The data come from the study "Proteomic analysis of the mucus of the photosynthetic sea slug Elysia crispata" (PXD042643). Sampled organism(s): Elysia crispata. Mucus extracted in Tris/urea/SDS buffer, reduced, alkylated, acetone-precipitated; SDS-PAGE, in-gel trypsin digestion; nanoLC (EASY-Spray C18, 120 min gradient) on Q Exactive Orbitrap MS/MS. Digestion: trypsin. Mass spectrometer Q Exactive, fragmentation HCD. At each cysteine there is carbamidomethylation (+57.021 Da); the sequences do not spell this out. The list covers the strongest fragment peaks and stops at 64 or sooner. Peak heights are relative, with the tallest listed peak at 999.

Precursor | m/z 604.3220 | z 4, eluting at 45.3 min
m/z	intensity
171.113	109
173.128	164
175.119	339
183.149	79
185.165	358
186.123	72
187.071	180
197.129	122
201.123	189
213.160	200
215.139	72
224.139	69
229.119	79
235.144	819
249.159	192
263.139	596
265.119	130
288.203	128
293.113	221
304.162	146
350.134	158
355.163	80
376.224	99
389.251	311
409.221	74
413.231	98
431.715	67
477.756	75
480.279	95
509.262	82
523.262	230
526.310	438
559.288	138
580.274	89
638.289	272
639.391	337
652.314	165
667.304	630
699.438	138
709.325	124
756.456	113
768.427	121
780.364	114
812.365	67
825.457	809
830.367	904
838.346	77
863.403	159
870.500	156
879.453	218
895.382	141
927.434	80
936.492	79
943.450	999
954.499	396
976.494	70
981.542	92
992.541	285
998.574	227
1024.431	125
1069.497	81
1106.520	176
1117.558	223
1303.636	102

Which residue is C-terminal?
R = arginine.

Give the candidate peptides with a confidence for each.
KKIESLGNQIGEYEGELHTLR
ID confidence: 0.99

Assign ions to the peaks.
- y1, 175.12
- y3-18^2, 186.12
- y2, 288.20
- int GEY, 350.13
- y3, 389.25
- y7^2, 413.23
- y8^2, 477.76
- y4, 526.31
- y9^2, 559.29
- y5, 639.39
- y11^2, 652.31
- b6, 699.44
- b7, 756.46
- y6, 768.43
- y7, 825.46
- b8, 870.50
- b16-18^2, 879.45
- y8-18, 936.49
- y8, 954.50
- b9-17, 981.54
- b9, 998.57
- y9, 1117.56
- y11, 1303.64

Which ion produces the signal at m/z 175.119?
What appears at m/z 175.119 is y1, namely the last residue (R), charge 1+.

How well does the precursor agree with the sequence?
Computed m/z 604.3223, giving -0.5 ppm error.